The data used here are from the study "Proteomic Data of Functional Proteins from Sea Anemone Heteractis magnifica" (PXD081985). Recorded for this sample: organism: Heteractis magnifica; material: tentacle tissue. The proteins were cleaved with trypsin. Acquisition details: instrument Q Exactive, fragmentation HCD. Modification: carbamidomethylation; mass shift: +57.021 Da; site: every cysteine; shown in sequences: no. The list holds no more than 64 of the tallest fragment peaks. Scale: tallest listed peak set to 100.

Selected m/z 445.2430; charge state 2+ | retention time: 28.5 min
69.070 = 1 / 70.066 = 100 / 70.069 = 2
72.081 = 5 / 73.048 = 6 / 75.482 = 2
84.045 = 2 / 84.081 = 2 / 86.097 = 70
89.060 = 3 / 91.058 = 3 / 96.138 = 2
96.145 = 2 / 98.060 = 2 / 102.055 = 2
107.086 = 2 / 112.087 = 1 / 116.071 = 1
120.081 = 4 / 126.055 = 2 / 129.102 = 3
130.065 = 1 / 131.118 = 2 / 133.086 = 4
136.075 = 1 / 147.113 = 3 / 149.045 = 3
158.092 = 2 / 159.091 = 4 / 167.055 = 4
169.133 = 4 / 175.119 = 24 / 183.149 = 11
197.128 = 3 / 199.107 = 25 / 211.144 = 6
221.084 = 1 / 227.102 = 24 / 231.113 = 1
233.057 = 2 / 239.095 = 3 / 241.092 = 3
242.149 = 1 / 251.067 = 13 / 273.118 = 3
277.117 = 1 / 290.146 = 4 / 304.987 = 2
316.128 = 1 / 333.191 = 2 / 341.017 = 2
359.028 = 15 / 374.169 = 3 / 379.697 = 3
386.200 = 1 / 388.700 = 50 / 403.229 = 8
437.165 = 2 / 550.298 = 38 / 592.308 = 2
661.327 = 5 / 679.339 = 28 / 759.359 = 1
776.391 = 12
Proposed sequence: PIEDLFR
Confidence in the match: 0.60
Observed mass: 888.471 Da
Peak labels: 70.066 Imm-P, 86.097 Imm-L/I, 550.298 y4, 679.339 y5, 175.119 y1, 183.149 a2, 211.144 b2, 661.327 y5-H2O, 120.081 Imm-F, 84.045 Imm-E-H2O, 102.055 Imm-E, 158.092 y1-NH3, 112.087 Imm-R-NH3